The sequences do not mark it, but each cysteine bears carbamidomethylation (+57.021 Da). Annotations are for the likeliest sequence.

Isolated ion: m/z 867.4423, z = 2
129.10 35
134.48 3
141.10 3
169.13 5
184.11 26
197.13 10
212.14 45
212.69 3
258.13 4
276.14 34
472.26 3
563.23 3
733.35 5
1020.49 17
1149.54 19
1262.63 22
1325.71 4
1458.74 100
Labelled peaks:
- 169.13: int. PV-CO
- 197.13: int. PV
- 212.14: b2-CH4SO
- 258.13: b2-H2O
- 276.14: b2
- 472.26: b4
- 733.35: y7
- 1020.49: y10
- 1149.54: y11
- 1262.63: y12
- 1458.74: y14
Rank 1: M(ox)KPVIESTVGIRGTDD - good
Elemental formula: C72H124N20O27S
Theoretical neutral mass: 1732.8666 Da
Intensity explained: 77%

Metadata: Species: Microbacterium sp. Digestion: trypsin. The mass spectrometer was Q Exactive HF.